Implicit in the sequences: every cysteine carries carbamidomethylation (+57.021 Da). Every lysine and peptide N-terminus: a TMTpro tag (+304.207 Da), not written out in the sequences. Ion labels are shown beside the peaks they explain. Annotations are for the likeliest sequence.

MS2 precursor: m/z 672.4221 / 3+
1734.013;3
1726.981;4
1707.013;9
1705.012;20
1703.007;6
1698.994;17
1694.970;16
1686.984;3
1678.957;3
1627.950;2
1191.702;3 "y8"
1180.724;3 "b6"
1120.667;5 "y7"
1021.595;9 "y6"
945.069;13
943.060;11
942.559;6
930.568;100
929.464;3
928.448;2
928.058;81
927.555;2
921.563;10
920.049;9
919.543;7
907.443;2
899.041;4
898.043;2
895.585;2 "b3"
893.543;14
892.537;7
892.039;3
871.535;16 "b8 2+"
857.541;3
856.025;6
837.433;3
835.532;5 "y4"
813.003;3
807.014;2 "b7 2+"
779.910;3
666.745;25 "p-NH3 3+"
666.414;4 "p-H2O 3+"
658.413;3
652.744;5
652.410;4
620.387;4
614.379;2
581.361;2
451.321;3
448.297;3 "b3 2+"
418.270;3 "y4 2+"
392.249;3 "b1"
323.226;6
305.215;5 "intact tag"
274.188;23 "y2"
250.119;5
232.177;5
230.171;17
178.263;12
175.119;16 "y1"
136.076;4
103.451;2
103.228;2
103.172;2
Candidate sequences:
- SKAVGEKEVR 0.99
Modifications: only the fixed ones | Calculated monoisotopic mass: 2014.2357 Da | Precursor mass error: +4.4 ppm | Matched intensity: 22% | Backbone bonds with an ion: 8 of 9 | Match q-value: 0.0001 | Taxon: Mus musculus | Neutral mass: 2014.244 Da | Order taken from the database: G5-E6

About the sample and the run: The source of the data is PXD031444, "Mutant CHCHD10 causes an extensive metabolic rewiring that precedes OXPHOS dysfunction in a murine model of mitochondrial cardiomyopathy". Source species: Mus musculus. Sample details: material: heart. The protease here was trypsin. Fragment spectra were generated by HCD and measured on Orbitrap Fusion Lumos.